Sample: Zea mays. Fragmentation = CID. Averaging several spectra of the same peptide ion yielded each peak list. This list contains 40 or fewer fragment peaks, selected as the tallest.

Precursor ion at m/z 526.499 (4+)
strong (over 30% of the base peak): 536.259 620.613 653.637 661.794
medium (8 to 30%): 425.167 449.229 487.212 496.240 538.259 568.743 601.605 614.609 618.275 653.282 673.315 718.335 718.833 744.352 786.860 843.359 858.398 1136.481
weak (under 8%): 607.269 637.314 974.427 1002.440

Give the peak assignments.
449.229 y3 +HHR
536.259 y4 +S
673.315 y5 +H
744.352 y6 +A
858.398 y7 +N
487.212 y8++ +D
1136.481 y9 +Y
568.743 y9++
618.275 y10++ +V
661.794 y11++ +S
718.335 y12++ +L
786.860 y13++ +H
601.605 y15+++ +TE
620.613 y16+++ +G
653.637 y17+++ +V
653.282 y11-NH3++
425.167 internal GTEH
718.833 y12++ isotope

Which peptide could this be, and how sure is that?
GSVGTEHLSVYDNAHSHHR [99%]

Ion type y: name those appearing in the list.
y3, y4, y5, y6, y7, y8, y9, y10, y11, y12, y13, y15, y16 and y17.